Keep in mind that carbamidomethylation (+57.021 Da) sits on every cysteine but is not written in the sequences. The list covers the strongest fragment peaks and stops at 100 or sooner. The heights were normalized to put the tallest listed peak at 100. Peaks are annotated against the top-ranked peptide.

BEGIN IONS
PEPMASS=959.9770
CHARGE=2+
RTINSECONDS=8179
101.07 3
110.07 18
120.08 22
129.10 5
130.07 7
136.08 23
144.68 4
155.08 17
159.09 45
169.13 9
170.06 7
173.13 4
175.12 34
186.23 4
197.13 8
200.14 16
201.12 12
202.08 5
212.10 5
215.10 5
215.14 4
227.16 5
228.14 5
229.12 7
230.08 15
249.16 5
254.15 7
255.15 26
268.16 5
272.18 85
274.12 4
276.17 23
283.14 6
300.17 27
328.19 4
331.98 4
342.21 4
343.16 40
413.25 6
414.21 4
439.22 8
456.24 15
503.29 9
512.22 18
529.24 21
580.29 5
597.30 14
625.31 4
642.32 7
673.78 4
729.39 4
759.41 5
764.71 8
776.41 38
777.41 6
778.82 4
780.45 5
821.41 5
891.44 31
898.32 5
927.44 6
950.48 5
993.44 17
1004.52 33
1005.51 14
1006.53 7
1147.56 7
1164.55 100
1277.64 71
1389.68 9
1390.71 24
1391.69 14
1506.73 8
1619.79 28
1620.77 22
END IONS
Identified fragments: y1 (175.12), y2 (276.17), y4 (503.29), y6 (776.41), y7 (891.44), y8 (1004.52), y9 (1164.55), y10 (1277.64), y11 (1390.71), y13 (1619.79), b2 (300.17), b3 (414.21), b4 (529.24), b5 (642.32), b4-NH3 (512.22), b5-NH3 (625.31), a2 (272.18), int IT-H2O (197.13), int DL-CO (201.12), int ND-CO (202.08), int IT (215.14), int LN (228.14), int DL (229.12), int ND (230.08), int LC (274.12), int LND (343.16), int LNDL (456.24), immonium W (159.09)
Call: WLNDLLCLDCLNITR
Confidence: 99%
PTMs: only the fixed ones; Formula: C83H135N23O25S2; Theoretical neutral mass: 1917.9441 Da; Error: -2.4 ppm; Intensity explained: 64%; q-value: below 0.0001; Source protein: RNA cytidine acetyltransferase (Nat10, Q8K224); Position in protein: 480-494; Organism: Mus musculus; Observed mass: 1917.939 Da; Stretches of unproven order: W1-L2, C10-L11, N12-I13

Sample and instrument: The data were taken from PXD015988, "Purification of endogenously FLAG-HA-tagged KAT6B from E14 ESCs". Biological source: Mus musculus. The sample: strain: E14 embryonic stem cells; material: nuclear extract; genotype: endogenous N-terminal FLAG-HA-tagged Kat6b; treatment: FLAG affinity purification, bait KAT6B; extract: anti-FLAG pull-down eluate, in-gel trypsin digest. Digest: trypsin. For these measurements the instrument was Orbitrap Fusion Lumos and fragmentation was done by HCD.